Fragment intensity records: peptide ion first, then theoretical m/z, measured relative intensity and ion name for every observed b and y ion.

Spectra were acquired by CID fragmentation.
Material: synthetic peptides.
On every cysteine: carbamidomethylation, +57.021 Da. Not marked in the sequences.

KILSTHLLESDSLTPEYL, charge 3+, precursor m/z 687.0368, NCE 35
BEGIN PEAKS
• 242.1863,23 (b2)
• 272.1787,5 (b5++)
• 295.1652,712 (y2)
• 340.7081,43 (b6++)
• 355.2704,45 (b3)
• 397.2502,55 (b7++)
• 424.2078,37 (y3)
• 442.3024,32 (b4)
• 453.7922,145 (b8++)
• 518.3135,136 (b9++)
• 521.2606,5366 (y4)
• 543.3501,39 (b5)
• 561.8295,92 (b10++)
• 619.3430,273 (b11++)
• 622.3083,860 (y5)
• 662.8590,275 (b12++)
• 680.4090,28 (b6)
• 719.4010,2162 (b13++)
• 735.3923,60 (y6)
• 758.8801,52 (y13++)
• 769.9249,9854 (b14++)
• 793.4930,89 (b7)
• 809.4039,78 (y14++)
• 818.4512,114 (b15++)
• 822.4244,84 (y7)
• 852.9200,56 (y15++)
• 882.9725,10000 (b16++)
• 906.5771,120 (b8)
• 909.4620,63 (y16++)
• 937.4513,47 (y8)
• 964.5042,7632 (b17++)
• 1024.4833,50 (y9)
• 1035.6198,24 (b9)
• 1122.6517,9 (b10)
• 1153.5259,16 (y10)
• 1237.6787,9 (b11)
• 1266.6100,4 (y11)
• 1324.7107,2 (b12)
• 1379.6941,1 (y12)
• 1437.7948,9 (b13)
• 1538.8424,30 (b14)
END PEAKS

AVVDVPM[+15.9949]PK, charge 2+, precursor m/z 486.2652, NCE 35
BEGIN PEAKS
• 147.1128,28 (y1)
• 171.1128,2625 (b2)
• 244.1656,1094 (y2)
• 270.1812,2090 (b3)
• 294.1647,73 (y5++)
• 385.2082,3708 (b4)
• 391.2010,224 (y3)
• 401.2124,6479 (y7++)
• 450.7466,263 (y8++)
• 488.2537,7 (y4)
• 581.3293,134 (b6)
• 587.3221,1597 (y5)
• 702.3491,6260 (y6)
• 728.3647,518 (b7)
• 801.4175,10000 (y7)
• 825.4175,13 (b8)
• 900.4859,12 (y8)
END PEAKS

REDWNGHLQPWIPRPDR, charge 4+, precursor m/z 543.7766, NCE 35
BEGIN PEAKS
• 175.1190,1099 (y1)
• 194.1030,31 (y3++)
• 201.0926,326 (b3++)
• 214.1224,119 (y5+++)
• 272.1535,279 (y4++)
• 286.1510,316 (b2)
• 290.1459,116 (y2)
• 294.1323,84 (b4++)
• 299.1317,238 (b7+++)
• 320.6799,479 (y5++)
• 346.1944,262 (y8+++)
• 351.1537,262 (b5++)
• 377.2219,289 (y6++)
• 379.5126,419 (b9+++)
• 387.1987,670 (y3)
• 401.1779,3064 (b3)
• 426.5753,1248 (y10+++)
• 448.1939,4734 (b7++)
• 470.2616,793 (y7++)
• 472.2616,2820 (y11+++)
• 491.2687,1825 (y12+++)
• 504.7359,2883 (b8++)
• 511.5846,1500 (b12+++)
• 518.7880,6899 (y8++)
• 529.2831,4004 (y13+++)
• 543.2997,39 (y4)
• 543.9355,25 (b13+++)
• 568.7653,3079 (b9++)
• 582.8173,3401 (y9++)
• 587.2573,1288 (b4)
• 591.3095,3740 (y14+++)
• 595.9692,558 (b14+++)
• 617.2916,693 (b10++)
• 628.3202,941 (b15+++)
• 639.3593,10000 (y10++)
• 640.3525,5059 (y5)
• 666.6625,2617 (b16+++)
• 672.6660,536 (y16+++)
• 701.3002,2216 (b5)
• 707.8887,1108 (y11++)
• 710.3312,1074 (b11++)
• 736.3995,1718 (y12++)
• 753.4366,198 (y6)
• 758.3217,3147 (b6)
• 766.8733,879 (b12++)
• 793.4210,189 (y13++)
• 815.3997,349 (b13++)
• 886.4606,203 (y14++)
• 895.3806,687 (b7)
• 939.5159,399 (y7)
• 941.9766,196 (b15++)
• 999.4901,55 (b16++)
• 1008.4646,173 (b8)
• 1008.4954,173 (y16++)
• 1036.5687,144 (y8)
• 1136.5232,171 (b9)
END PEAKS

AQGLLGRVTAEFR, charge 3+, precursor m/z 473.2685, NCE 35
BEGIN PEAKS
• 175.1190,82 (y1)
• 200.1030,6973 (b2)
• 226.1186,38 (y3++)
• 257.1244,1438 (b3)
• 261.6372,178 (y4++)
• 312.1610,316 (y5++)
• 322.1874,4119 (y2)
• 348.7112,304 (b7++)
• 361.6952,52 (y6++)
• 370.2085,1775 (b4)
• 398.2454,1229 (b8++)
• 439.7458,516 (y7++)
• 448.7693,1053 (b9++)
• 451.2299,872 (y3)
• 468.2565,1611 (y8++)
• 483.2926,967 (b5)
• 484.2878,580 (b10++)
• 522.2671,1699 (y4)
• 524.7985,10000 (y9++)
• 540.3140,416 (b6)
• 548.8091,888 (b11++)
• 581.3406,2433 (y10++)
• 622.3433,131 (b12++)
• 623.3148,1656 (y5)
• 673.8806,429 (y12++)
• 696.4152,82 (b7)
• 722.3832,461 (y6)
• 795.4835,142 (b8)
• 896.5312,33 (b9)
• 967.5684,17 (b10)
END PEAKS

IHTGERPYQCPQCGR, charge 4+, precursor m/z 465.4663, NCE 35
BEGIN PEAKS
• 175.1190,88 (y1)
• 196.5892,167 (y3++)
• 205.1133,12 (b4++)
• 232.1259,793 (b6+++)
• 232.1404,793 (y2)
• 251.1503,361 (b2)
• 264.4768,2 (b7+++)
• 269.6346,49 (b5++)
• 309.1448,5308 (y5++)
• 347.6852,115 (b6++)
• 352.1979,433 (b3)
• 361.5174,1978 (b9+++)
• 389.1602,534 (y6++)
• 392.1711,4871 (y3)
• 396.2116,72 (b7++)
• 409.2194,486 (b4)
• 414.8610,15 (b10+++)
• 453.1895,1652 (y7++)
• 477.7432,474 (b8++)
• 484.2153,807 (y11+++)
• 489.8981,2178 (b12+++)
• 503.2225,600 (y12+++)
• 520.2296,789 (y4)
• 534.7211,107 (y8++)
• 538.2620,274 (b5)
• 541.7725,3081 (b9++)
• 543.2416,1262 (b13+++)
• 562.2488,140 (b14+++)
• 582.5914,992 (y14+++)
• 583.2475,1047 (y9++)
• 617.2824,3557 (y5)
• 621.7878,10000 (b10++)
• 661.2980,53 (y10++)
• 670.3142,338 (b11++)
• 694.3631,49 (b6)
• 725.8193,44 (y11++)
• 734.3435,464 (b12++)
• 777.3130,155 (y6)
• 791.4158,7 (b7)
• 814.3588,2 (b13++)
• 842.8696,6 (b14++)
• 873.3834,8 (y14++)
• 905.3716,5 (y7)
• 954.4792,7 (b8)
• 1082.5377,7 (b9)
END PEAKS